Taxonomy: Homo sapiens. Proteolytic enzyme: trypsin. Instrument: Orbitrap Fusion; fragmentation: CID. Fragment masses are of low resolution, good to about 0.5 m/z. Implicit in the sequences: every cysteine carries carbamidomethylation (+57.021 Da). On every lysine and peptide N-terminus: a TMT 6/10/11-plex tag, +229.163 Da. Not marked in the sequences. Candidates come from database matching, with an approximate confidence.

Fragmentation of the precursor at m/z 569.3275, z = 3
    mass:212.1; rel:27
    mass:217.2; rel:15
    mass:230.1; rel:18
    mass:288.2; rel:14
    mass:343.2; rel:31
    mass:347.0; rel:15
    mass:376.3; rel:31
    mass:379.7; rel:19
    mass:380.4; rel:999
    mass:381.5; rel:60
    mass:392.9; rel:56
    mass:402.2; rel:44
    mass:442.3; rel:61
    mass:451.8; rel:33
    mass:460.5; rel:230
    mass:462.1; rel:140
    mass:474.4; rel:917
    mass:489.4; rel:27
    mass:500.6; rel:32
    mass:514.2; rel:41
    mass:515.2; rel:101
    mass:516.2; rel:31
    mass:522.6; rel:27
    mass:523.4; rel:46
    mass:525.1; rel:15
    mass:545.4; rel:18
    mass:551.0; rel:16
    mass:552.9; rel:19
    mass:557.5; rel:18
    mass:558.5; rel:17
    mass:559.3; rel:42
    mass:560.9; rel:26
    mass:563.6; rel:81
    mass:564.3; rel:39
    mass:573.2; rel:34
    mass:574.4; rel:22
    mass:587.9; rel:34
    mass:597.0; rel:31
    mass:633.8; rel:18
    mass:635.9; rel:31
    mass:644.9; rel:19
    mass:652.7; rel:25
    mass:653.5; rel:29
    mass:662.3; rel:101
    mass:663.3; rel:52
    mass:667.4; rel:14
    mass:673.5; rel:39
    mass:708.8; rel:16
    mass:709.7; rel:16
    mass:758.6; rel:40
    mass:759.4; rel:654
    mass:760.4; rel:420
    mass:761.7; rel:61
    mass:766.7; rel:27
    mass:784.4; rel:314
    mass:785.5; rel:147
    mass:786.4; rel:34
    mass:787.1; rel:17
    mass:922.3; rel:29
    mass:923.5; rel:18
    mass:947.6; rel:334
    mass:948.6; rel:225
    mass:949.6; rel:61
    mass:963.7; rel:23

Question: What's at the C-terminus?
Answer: Arginine, written R.

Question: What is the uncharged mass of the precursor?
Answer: It comes to 1704.961 Da, via (m/z − 1.00728) × 3.

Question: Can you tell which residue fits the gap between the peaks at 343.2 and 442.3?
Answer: Taking the difference yields 99.1, in agreement with valine (V), residue mass 99.1.

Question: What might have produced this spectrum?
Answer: LVMPNYPFINIR
Certainty: 99%
Next best: -

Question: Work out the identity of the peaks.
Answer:
402.2	y3
515.2	y4
662.3	y5
759.4	y6
380.4	y6²⁺
462.1	y7²⁺
343.2	b1
442.3	b2
784.4	b5
947.6	b6
474.4	b6²⁺
563.6	precursor-H2O³⁺
516.2	y4 iso1
663.3	y5 iso1
760.4	y6 iso1
785.5	b5 iso1
948.6	b6 iso1

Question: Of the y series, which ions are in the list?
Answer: y3, y4, y5, y6 and y7.

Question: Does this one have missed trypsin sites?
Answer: Count: 0.

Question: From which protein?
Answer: ETS translocation variant 3 (ETV3, P41162), residues 120 to 131.

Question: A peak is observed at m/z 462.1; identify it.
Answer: You are looking at y7²⁺ at m/z 462.1, which corresponds to the last 7 residues (YPFINIR), charge 2+.